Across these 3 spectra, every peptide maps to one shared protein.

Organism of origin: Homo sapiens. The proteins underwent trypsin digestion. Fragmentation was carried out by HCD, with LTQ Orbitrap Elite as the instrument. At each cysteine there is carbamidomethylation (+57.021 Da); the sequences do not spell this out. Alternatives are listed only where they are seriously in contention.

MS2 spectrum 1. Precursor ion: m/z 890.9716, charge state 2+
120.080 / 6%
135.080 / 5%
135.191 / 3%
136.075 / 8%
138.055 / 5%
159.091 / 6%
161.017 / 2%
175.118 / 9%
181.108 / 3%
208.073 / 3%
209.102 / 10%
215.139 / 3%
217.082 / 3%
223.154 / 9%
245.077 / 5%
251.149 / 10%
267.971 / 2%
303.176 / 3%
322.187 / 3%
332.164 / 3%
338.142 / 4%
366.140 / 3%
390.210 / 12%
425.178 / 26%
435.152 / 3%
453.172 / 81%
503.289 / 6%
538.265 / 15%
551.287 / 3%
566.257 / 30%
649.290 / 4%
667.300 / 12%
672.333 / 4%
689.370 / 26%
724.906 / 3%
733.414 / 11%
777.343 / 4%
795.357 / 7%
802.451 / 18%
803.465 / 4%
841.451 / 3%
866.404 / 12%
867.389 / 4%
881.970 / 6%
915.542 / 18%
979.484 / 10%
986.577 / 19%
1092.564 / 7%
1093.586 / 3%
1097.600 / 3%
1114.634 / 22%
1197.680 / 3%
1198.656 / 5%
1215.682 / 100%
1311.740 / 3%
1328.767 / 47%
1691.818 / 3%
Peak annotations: imm W = 159.091, y1 = 175.118, internal-AH-CO = 181.108, internal-AH = 209.102, internal-IT = 215.139, a2 = 217.082, internal-HI-CO = 223.154, b2 = 245.077, internal-HI = 251.149, y2 = 303.176, internal-AHI = 322.187, y3 = 390.210, a4 = 425.178, b4 = 453.172, y4 = 503.289, b10-NH3²⁺ = 538.265, b5 = 566.257, b6-H2O = 649.290, b6 = 667.300, y5 = 689.370, y12-NH3²⁺ = 724.906, y12²⁺ = 733.414, b7-H2O = 777.343, b7 = 795.357, y6 = 802.451, b8 = 866.404, parent-H2O²⁺ = 881.970, y7 = 915.542, b9 = 979.484, y8 = 986.577, b10 = 1092.564, y9-NH3 = 1097.600, y9 = 1114.634, y10-H2O = 1197.680, y10-NH3 = 1198.656, y10 = 1215.682, y11-NH3 = 1311.740, y11 = 1328.767
What it could be:
  DEAHITQALIWLSQR (near certain)

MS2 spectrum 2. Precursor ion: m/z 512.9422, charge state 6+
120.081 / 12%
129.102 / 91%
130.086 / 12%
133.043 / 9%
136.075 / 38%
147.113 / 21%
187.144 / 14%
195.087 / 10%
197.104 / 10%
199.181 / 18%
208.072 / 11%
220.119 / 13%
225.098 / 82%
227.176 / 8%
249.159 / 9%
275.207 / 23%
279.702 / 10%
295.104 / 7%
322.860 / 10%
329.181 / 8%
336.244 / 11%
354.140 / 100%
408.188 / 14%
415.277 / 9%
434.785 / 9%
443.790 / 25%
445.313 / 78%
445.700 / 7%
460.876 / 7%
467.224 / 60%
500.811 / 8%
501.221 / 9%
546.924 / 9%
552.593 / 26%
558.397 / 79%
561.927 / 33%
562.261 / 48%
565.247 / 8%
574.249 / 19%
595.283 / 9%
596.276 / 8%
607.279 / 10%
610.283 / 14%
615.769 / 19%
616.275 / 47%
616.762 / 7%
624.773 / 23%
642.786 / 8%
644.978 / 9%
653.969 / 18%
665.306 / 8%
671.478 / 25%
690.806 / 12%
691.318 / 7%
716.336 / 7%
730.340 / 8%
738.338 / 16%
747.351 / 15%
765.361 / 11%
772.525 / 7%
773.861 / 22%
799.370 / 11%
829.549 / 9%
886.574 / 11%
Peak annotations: y1-H2O = 129.102, y1-NH3 = 130.086, imm C(cam) = 133.043, imm Y = 136.075, y1 = 147.113, internal-GH = 195.087, a2 = 197.104, internal-IL-CO = 199.181, b2 = 225.098, internal-IL = 227.176, y2 = 275.207, y5²⁺ = 279.702, internal-QTV = 329.181, y6²⁺ = 336.244, b3 = 354.140, y8²⁺ = 415.277, y9-H2O²⁺ = 434.785, y9²⁺ = 443.790, y4 = 445.313, b4 = 467.224, y10²⁺ = 500.811, b9-H2O²⁺ = 501.221, y5 = 558.397, b15³⁺ = 561.927, b15³⁺ M+1 = 562.261, b10-H2O²⁺ = 565.247, b10²⁺ = 574.249, b11-H2O²⁺ = 615.769, b16³⁺ = 616.275, b11²⁺ = 624.773, b17³⁺ = 653.969, b12-H2O²⁺ = 665.306, y6 = 671.478, b13²⁺ = 738.338, y7 = 772.525, b14²⁺ = 773.861, y8 = 829.549, y9 = 886.574
What it could be:
  SHELPCGHTQTVQAHYILNGGTLLGLKK (near certain)

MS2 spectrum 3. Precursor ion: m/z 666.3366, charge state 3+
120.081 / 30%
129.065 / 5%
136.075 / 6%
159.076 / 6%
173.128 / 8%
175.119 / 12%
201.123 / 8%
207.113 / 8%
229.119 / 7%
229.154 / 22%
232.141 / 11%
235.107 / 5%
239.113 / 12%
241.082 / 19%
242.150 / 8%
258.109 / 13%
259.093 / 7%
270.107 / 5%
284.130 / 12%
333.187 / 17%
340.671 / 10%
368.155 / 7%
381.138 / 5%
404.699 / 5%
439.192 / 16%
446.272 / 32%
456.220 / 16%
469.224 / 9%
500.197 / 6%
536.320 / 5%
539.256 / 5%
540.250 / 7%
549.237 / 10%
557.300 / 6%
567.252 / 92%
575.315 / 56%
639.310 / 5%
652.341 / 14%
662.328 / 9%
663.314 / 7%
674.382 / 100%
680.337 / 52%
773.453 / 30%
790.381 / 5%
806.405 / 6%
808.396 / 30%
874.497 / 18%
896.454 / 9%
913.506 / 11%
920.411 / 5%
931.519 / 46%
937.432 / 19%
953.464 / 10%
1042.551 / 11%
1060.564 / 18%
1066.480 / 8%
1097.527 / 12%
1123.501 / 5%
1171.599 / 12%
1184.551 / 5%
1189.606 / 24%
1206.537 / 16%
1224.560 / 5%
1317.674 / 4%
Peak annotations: internal-GT = 159.076, internal-TV-CO = 173.128, y1 = 175.119, internal-TV = 201.123, internal-VE = 229.119, y2 = 232.141, b2 = 239.113, internal-EE-H2O = 241.082, internal-QI = 242.150, internal-QE = 258.109, internal-EE = 259.093, b5²⁺ = 284.130, y3 = 333.187, b6²⁺ = 340.671, b3 = 368.155, b7²⁺ = 404.699, b4 = 439.192, y4 = 446.272, b8²⁺ = 469.224, a5 = 539.256, b5-H2O = 549.237, y5-H2O = 557.300, b5 = 567.252, y5 = 575.315, a6 = 652.341, b6-H2O = 662.328, b6-NH3 = 663.314, y6 = 674.382, b6 = 680.337, y7 = 773.453, b7-H2O = 790.381, b7 = 808.396, y8 = 874.497, y9-H2O = 913.506, b8-NH3 = 920.411, y9 = 931.519, b8 = 937.432, y10-H2O = 1042.551, y10 = 1060.564, b9 = 1066.480, b10 = 1123.501, y11-H2O = 1171.599, y11 = 1189.606, b11-H2O = 1206.537, b11 = 1224.560, y12 = 1317.674
What it could be:
  HTEAQIQEEGTVVELTGR (near certain)

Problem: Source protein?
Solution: Alpha-2-macroglobulin (A2M, P01023).

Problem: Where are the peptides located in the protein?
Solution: HTEAQIQEEGTVVELTGR (321-338), SHELPCGHTQTVQAHYILNGGTLLGLKK (465-492), DEAHITQALIWLSQR (1059-1073).

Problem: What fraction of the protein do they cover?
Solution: Sequence coverage is 4% (61 of 1474 residues).